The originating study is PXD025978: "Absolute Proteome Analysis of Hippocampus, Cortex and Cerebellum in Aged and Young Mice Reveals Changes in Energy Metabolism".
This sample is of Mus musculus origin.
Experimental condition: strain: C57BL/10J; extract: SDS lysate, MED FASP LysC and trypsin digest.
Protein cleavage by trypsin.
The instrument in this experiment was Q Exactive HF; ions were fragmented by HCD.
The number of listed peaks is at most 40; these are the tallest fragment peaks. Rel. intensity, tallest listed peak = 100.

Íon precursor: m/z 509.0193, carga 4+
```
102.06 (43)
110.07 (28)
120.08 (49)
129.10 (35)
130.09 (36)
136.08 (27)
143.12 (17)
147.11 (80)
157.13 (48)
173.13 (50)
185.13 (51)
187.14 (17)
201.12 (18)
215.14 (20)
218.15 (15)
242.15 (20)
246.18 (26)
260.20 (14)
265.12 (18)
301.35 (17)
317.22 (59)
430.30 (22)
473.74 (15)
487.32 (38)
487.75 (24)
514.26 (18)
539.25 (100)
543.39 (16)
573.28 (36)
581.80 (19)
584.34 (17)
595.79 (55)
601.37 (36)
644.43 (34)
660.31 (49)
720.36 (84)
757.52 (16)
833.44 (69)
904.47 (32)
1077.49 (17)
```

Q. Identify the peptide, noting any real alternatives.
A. {"YEHLRQFCLELNGLAVK": "99%"}

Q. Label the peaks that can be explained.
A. {"y1 +K": 147.11, "y2 +V": 246.18, "y3 +A": 317.22, "y4 +L": 430.30, "y5 +G": 487.32, "y6 +N": 601.37, "b7^2+": 487.75, "b8 +C": 1077.49, "b8^2+": 539.25, "b9^2+ +L": 595.79, "b10^2+ +E": 660.31, "y1-18": 129.10, "y1-17": 130.09, "y6-17": 584.34, "a2": 265.12, "internal-LA-28": 157.13, "internal-LA": 185.13, "internal-GLA": 242.15, "E immonium": 102.06, "H immonium": 110.07, "F immonium": 120.08, "Y immonium": 136.08}

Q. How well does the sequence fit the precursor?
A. Referenced to the computed m/z of 509.0214, the error is -4.1 ppm.